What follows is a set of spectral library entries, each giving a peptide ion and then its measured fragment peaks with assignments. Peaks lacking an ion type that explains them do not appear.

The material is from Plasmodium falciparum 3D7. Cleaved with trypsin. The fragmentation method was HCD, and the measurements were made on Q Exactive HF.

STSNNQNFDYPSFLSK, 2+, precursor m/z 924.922
129.102 <50.20> "y1-H2O"
130.086 <28.69> "y1-NH3"
136.076 <24.67> "immonium Y"
147.113 <50.44> "y1"
161.092 <10.69> "a2"
167.082 <8.64> "int(PS-H2O)"
171.077 <16.48> "b2-H2O"
184.072 <8.72> "int(SN-H2O)"
185.091 <10.65> "int(PS)"
189.087 <13.64> "b2"
202.082 <13.15> "int(SN)"
216.135 <11.29> "y2-H2O"
234.145 <49.02> "y2"
243.109 <8.67> "int(NQ)"
258.108 <11.31> "b3-H2O"
314.150 <21.64> "int(PSF-H2O)"
332.161 <31.67> "int(PSF)"
347.229 <29.76> "y3"
445.243 <17.83> "int(PSFL)"
494.297 <18.97> "y4"
504.208 <8.46> "b5"
532.275 <10.33> "int(PSFLS)"
581.330 <9.45> "y5"
615.237 <7.98> "b6-NH3"
660.376 <9.53> "y6-H2O"
678.384 <100.00> "y6"
1217.575 <14.47> "y10"
1328.611 <7.70> "y11-NH3"
Match confidence: firm, 99%

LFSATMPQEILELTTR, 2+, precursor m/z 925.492
159.076 <2.75> "int(SA)"
175.119 <5.16> "y1"
217.099 <2.01> "int(FS-H2O)"
226.118 <7.23> "int(PQ)"
233.164 <15.83> "a2"
235.108 <2.30> "int(FS)"
242.113 <10.43> "int(SAT-H2O)"
258.107 <3.22> "int(QE)"
259.140 <2.01> "y2-NH3"
260.124 <6.56> "int(SAT)"
261.159 <9.80> "b2"
330.180 <7.65> "b3-H2O"
348.193 <4.99> "b3"
377.216 <5.94> "y3"
468.243 <7.72> "int(PQEI)"
490.299 <9.91> "y4"
502.265 <2.20> "b5-H2O"
581.325 <2.71> "int(PQEIL)"
600.333 <5.22> "y10^2"
619.346 <4.88> "y5"
732.426 <6.87> "y6"
845.509 <9.40> "y7"
974.552 <7.17> "y8"
1085.572 <1.87> "y9-NH3"
1102.609 <5.87> "y9"
1181.639 <2.15> "y10-H2O"
1182.626 <2.47> "y10-NH3"
1199.662 <100.00> "y10"
1330.702 <16.69> "y11"
1431.756 <12.07> "y12"
1589.828 <8.40> "y14"
Match confidence: firm, 99%

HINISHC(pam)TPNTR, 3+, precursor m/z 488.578
110.072 <100.00> "immonium H"
112.087 <6.08> "immonium R-NH3"
158.092 <12.89> "y1-NH3"
175.119 <67.83> "y1"
223.156 <19.79> "a2"
251.150 <12.24> "b2"
347.182 <7.85> "b3-H2O"
365.192 <4.94> "b3"
470.233 <4.60> "y4-NH3"
547.296 <5.00> "b5-H2O"
565.307 <5.66> "b5"
588.310 <9.66> "y5"
762.356 <17.04> "y6"
986.438 <5.04> "y8"
Match confidence: good, 90%

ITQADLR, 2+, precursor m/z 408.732
74.061 <7.71> "immonium T"
84.045 <7.34> "immonium Q-NH3"
86.097 <100.00> "immonium L/I"
88.040 <2.11> "immonium D"
101.071 <5.75> "immonium Q"
112.088 <2.60> "immonium R-NH3"
158.093 <4.28> "y1-NH3"
175.119 <21.40> "y1"
187.144 <10.80> "a2"
197.128 <3.53> "b2-H2O"
201.124 <2.33> "int(DL-CO)"
212.103 <1.53> "int(TQ-H2O)"
215.139 <5.08> "b2"
229.118 <1.13> "int(DL)"
230.114 <3.58> "int(TQ)"
271.176 <3.20> "y2-NH3"
288.203 <49.17> "y2"
292.662 <2.67> "y5-H2O^2"
403.231 <2.96> "y3"
474.266 <5.14> "y4"
584.318 <1.20> "y5-H2O"
585.300 <3.78> "y5-NH3"
602.325 <7.88> "y5"
703.374 <9.17> "y6"
Match confidence: firm, 98%

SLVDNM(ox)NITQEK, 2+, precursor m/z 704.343
101.072 <4.20> "immonium Q"
102.055 <2.76> "immonium E"
129.102 <20.17> "y1-H2O"
130.086 <10.19> "y1-NH3"
147.113 <14.00> "y1"
173.128 <100.00> "a2"
200.140 <3.49> "int(NI-CO)"
201.123 <49.00> "b2"
215.102 <3.90> "int(VD)"
228.133 <3.46> "int(NI)"
230.076 <4.56> "int(DN)"
230.114 <6.32> "int(TQ)"
258.143 <12.90> "y2-H2O"
262.085 <6.05> "int(NM(ox))"
276.154 <10.60> "y2"
377.111 <5.38> "int(DNM(ox))"
386.200 <7.64> "y3-H2O"
387.188 <7.54> "y3-NH3"
404.210 <3.50> "y3"
505.261 <28.08> "y4"
618.344 <5.19> "y5"
732.388 <5.76> "y6"
879.432 <3.60> "y7"
929.470 <4.36> "y8-CH4SO"
993.464 <3.41> "y8"
1044.490 <9.17> "y9-CH4SO"
1108.484 <7.26> "y9"
1132.522 <3.16> "b10"
Match confidence: firm, 99%